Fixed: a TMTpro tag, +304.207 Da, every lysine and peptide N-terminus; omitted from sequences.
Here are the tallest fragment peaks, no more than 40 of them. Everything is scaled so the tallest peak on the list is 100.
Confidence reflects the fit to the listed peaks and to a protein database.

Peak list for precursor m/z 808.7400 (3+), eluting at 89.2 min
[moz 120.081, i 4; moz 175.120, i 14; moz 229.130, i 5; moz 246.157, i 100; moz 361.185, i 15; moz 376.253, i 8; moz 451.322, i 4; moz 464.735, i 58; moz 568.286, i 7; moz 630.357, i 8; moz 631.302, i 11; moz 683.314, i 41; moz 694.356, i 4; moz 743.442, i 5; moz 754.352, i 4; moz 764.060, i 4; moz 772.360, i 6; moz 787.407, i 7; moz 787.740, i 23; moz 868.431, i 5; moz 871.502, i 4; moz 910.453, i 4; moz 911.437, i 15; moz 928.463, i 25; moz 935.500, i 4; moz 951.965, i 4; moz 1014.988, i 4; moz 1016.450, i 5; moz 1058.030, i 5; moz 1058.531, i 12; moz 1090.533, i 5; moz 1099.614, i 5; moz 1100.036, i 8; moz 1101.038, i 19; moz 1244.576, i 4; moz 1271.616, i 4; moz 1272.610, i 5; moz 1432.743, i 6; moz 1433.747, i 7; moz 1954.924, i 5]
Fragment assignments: imm(F) = 120.081, y1 = 175.120, y2-NH3 = 229.130, y2 = 246.157, y3 = 361.185, b1 = 376.253, y8 2+ = 464.735, int(PQRAD) = 568.286, b4-CH4SO = 630.357, y11 2+ = 631.302, int(PQRADD) = 683.314, b4 = 694.356, b5-CH4SO = 743.442, parent-CH4SO 3+ = 787.407, b6-CH4SO = 871.502, y8-H2O = 910.453, y8-NH3 = 911.437, y8 = 928.463, b6 = 935.500, b8-CH4SO = 1099.614, y11-NH3 = 1244.576, b11-CH4SO = 1432.743, b11-CH4SO iso1 = 1433.747
Proposed sequence: AM[+15.9949]GNLQIDFADPQRADDAR
Chance of being right: 90%
Other candidates: n/a
Calculated mass: 2423.1824 Da
Mass error: +6.5 ppm
Share of listed intensity explained: 75%
Protein match: Guanine nucleotide-binding protein G(i) subunit alpha-2 (Gnai2, P08752)
Location: 87-105
Precursor neutral mass: 2423.198 Da
Order taken from the database: M2-N4, L5-Q6, I7-D8, F9-D11, P12-D16

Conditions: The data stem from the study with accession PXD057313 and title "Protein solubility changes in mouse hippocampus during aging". Sample species: Mus musculus. Sample conditions: run type: fraction series; material: hippocampus; fraction: 34. Enzymatic digestion was performed using trypsin. For these measurements the instrument was Orbitrap Exploris 480 and fragmentation was done by HCD.